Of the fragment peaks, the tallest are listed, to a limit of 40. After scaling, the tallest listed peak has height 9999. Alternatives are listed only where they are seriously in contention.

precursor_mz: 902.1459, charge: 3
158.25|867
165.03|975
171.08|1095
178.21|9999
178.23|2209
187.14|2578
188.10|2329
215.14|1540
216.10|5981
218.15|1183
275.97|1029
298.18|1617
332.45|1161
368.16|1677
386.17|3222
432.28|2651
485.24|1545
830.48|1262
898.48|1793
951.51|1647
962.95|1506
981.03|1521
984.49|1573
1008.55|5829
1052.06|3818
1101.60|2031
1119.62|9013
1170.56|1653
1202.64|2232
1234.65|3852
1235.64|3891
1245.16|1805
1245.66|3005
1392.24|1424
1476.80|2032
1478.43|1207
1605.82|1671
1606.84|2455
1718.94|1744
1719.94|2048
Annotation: internal-IT-CO at 187.14, a_2 at 188.10, internal-IT at 215.14, b_2 at 216.10, y_2 at 218.15, internal-PSL at 298.18, b_4-H2O at 386.17, y_4 at 432.28, b_5-H2O at 485.24, y_16-NH3²⁺ at 951.51, y_17²⁺ at 1008.55, y_18²⁺ at 1052.06, y_19²⁺ at 1101.60, y_10 at 1119.62, y_11 at 1234.65, b_22-NH3²⁺ at 1235.64, y_22²⁺ at 1245.16, y_22²⁺+i at 1245.66, y_12 at 1476.80, y_13 at 1605.82, y_14 at 1718.94, y_14+i at 1719.94
Call: NTSTVVSPSLLEK(gg)DPAFQMITIAK - 90%
Mods: a diglycine remnant of ubiquitin on K13
Formula: C119H198N30O39S
Share of listed intensity explained: 65%
Backbone bonds with an ion: 11 of 23
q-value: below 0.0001
Taxon: Homo sapiens
Residues the ladder does not order: N1-T2, S3-V5, P8-L10, P15-I20, T21-I22, A23-K24

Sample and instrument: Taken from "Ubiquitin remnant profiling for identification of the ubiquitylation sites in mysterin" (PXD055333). Organism of origin: Homo sapiens. Experimental condition: strain: HEK293T; material: cells; genotype: mysterin RING finger mutant (H4014N) overexpression; extract: K-ε-GG ubiquitin remnant peptide enrichment. Protease for the digest: trypsin. MS2 spectra: HCD, acquired on Orbitrap Fusion Lumos.